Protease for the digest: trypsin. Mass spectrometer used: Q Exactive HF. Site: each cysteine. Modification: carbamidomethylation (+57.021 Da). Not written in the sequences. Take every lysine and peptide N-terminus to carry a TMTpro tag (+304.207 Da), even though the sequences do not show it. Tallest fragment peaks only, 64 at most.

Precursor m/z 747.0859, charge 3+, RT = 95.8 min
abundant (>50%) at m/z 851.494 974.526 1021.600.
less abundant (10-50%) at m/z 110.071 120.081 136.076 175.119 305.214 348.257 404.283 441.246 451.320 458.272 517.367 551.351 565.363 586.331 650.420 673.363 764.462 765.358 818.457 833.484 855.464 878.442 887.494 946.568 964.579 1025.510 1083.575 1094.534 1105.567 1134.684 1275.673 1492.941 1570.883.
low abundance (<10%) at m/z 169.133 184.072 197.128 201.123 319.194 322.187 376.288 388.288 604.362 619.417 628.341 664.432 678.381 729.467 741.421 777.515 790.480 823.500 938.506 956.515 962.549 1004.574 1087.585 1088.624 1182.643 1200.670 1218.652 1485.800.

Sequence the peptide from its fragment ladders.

A precursor at m/z 747.0859 with charge 3+ means a neutral mass of 2238.236 Da.

Series: y; read from: C-terminus; start: water plus a proton (19.018):
y1 175.119: +156.101 = R
y 458.272: +283.153 = an unresolved gap
y 586.331: +128.059 = Q
y 673.363: +87.032 = S
y 887.494: +214.131 = perhaps L/I + T (order unknown)
y 974.526: +87.032 = S
y 1105.567: +131.041 = M
y 1218.652: +113.085 = L/I
y 1275.673: +57.021 = G
What remains between the final y ion and the whole peptide (MH+)? 963.57 = an unresolved gap

The b ions, taken from the N-terminus, build up from a proton (1.007):
b1 404.283: +403.276 = V with the terminal +304.21
b2 551.351: +147.068 = F
b3 650.420: +99.069 = V
b4 764.462: +114.042 = N
b5 851.494: +87.032 = S
b6 964.579: +113.085 = L/I
b7 1021.600: +57.021 = G
b8 1134.684: +113.084 = L/I

What the steps support is VFVNSLGLMS{214.131}SQ{283.153}R; they leave the rest open. I and L are not distinguished.

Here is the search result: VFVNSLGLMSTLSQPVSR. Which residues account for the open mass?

Gap 214.131 -> TL (214.132)
Gap 283.153 -> PVS (283.153)
Peptide mass: 2238.237 Da (calculated).

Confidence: 0.99
Peak annotations: {"120.081": "immonium F", "169.133": "int(PV-CO)", "175.119": "y1", "197.128": "int(PV)", "201.123": "int(SL)", "305.214": "cleaved tag", "376.288": "a1", "404.283": "b1", "441.246": "y4-NH3", "458.272": "y4", "551.351": "b2", "586.331": "y5", "650.420": "b3", "673.363": "y6", "764.462": "b4", "823.500": "a5", "833.484": "b5-H2O", "851.494": "b5", "887.494": "y8", "946.568": "b6-H2O", "956.515": "y9-H2O", "964.579": "b6", "974.526": "y9", "1004.574": "b7-NH3", "1021.600": "b7", "1105.567": "y10", "1134.684": "b8", "1218.652": "y11", "1275.673": "y12"}